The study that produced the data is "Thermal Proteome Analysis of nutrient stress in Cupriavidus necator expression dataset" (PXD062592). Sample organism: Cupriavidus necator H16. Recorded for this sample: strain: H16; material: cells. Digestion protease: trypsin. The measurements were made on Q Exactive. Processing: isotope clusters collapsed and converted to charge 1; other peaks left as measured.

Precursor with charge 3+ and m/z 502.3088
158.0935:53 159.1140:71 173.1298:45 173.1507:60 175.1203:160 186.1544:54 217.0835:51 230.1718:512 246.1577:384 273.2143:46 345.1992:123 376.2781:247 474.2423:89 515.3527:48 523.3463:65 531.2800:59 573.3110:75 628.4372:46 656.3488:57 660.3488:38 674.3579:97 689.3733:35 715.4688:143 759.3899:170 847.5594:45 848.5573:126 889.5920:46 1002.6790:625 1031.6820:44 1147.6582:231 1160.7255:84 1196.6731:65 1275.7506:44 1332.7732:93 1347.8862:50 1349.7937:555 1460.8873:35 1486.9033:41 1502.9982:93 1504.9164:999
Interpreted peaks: 230.1718: cleaved tag | 345.1992: b(1)+ | 376.2781: y(1)+ | 474.2423: b(2)+ | 515.3527: y(2)-NH3+ | 573.3110: b(3)+ | 628.4372: y(3)-NH3+ | 656.3488: b(4)-H2O+ | 674.3579: b(4)+ | 715.4688: y(4)-NH3+ | 1031.6820: y(7)+ | 1160.7255: y(8)+ | 1504.9164: prec+
Candidate: [+229.1629]-DEVTVSLRK[+229.1629]
Estimated confidence: 0.99
Modified residues: a TMT 6/10/11-plex tag on the N-terminus and a TMT 6/10/11-plex tag on K9
Chemical formula: C60[13C]8H119N15[15N]2O20
Mass error: +1.3 ppm
Backbone bonds with an ion: 5 of 8
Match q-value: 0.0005
Protein's organism: Cupriavidus necator
Precursor neutral mass: 1503.905 Da
Order taken from the database: V5-R8